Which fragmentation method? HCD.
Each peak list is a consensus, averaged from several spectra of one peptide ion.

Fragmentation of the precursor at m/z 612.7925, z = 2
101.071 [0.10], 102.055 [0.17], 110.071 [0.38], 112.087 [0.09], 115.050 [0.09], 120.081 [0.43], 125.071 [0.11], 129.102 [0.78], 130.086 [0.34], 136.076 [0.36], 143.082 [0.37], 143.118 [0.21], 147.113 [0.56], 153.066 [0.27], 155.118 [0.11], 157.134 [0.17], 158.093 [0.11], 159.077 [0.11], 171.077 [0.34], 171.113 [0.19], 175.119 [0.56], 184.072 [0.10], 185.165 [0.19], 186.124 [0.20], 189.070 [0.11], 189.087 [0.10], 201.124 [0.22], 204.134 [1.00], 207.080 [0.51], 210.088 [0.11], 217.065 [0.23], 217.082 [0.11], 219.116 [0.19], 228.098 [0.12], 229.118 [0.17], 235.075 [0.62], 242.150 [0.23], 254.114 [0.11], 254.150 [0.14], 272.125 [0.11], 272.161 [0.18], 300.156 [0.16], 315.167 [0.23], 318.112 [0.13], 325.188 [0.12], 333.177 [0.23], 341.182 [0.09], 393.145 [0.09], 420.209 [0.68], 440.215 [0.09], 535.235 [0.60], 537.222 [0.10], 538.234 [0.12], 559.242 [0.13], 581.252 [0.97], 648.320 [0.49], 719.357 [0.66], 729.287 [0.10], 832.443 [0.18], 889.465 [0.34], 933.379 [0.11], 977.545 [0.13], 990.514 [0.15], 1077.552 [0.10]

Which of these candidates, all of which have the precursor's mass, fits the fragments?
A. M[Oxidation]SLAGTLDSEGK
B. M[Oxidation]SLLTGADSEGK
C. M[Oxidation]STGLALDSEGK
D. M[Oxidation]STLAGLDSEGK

C - M[Oxidation]STGLALDSEGK. Matching b and y ions: 9 for A, 8 for B, 13 for C and 10 for D.

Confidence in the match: 0.99
Annotated peaks: y2 204.13, y1-H2O 129.10, y4 420.21, y7 719.36, b2 235.08, y5 535.24, y1 147.11, a2 207.08, y6 648.32, b2-CH4SO 171.08, y9 889.47, y1-NH3 130.09, b2-H2O 217.07, y3 333.18, internal GLA 242.15, y3-H2O 315.17, internal LD-CO 201.12, internal GL-CO 143.12, y2-H2O 186.12, internal GL 171.11, y8 832.44, internal TGL 272.16, immonium E 102.06, internal LD 229.12, internal ALD 300.16, y10 990.51, internal TGL-H2O 254.15, b3-H2O 318.11, internal TG 159.08, internal SE 217.08, b3-CH4SO 272.13, internal ST 189.09, y11 1077.55, b4 393.15